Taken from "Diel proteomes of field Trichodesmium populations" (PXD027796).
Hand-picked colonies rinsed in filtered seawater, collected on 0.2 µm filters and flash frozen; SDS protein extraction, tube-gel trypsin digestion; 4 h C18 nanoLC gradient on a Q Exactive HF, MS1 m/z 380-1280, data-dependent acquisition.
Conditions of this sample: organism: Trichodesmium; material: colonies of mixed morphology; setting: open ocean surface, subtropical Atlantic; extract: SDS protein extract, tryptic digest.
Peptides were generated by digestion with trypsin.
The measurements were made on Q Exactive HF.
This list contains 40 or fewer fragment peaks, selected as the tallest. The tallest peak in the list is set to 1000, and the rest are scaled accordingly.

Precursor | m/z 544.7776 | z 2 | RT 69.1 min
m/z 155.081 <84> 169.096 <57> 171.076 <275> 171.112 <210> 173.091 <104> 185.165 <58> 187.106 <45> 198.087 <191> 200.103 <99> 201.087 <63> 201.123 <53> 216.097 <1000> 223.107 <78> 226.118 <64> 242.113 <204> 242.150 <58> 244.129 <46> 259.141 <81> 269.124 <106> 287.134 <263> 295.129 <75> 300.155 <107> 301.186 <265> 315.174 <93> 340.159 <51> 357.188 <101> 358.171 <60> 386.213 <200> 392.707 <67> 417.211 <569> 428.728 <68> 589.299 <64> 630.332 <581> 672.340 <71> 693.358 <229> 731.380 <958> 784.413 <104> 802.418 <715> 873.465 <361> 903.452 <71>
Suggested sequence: SGAAATGRPPGF
Confidence: 99%
Modified residues: none; Formula: C47H73N15O15; Precursor error: -0.4 ppm; Matched intensity: 72%; Observed mass: 1087.541 Da; Cleavage: one end was not made by the enzyme; Order not fixed by the main ion series: S1-A3, G7-R8, G11-F12
Fragment assignments:
155.081 int PG
173.091 int AT
198.087 b3-H2O
200.103 int GAA
216.097 b3
223.107 y2
226.118 int AAT-H2O
244.129 int AAT
259.141 a4
269.124 b4-H2O
287.134 b4
315.174 int TGR
340.159 b5-H2O
357.188 y7-H2O²⁺
358.171 b5
386.213 int ATGR
392.707 y8-H2O²⁺
417.211 y4
630.332 y6
672.340 b8
731.380 y7
784.413 y8-H2O
802.418 y8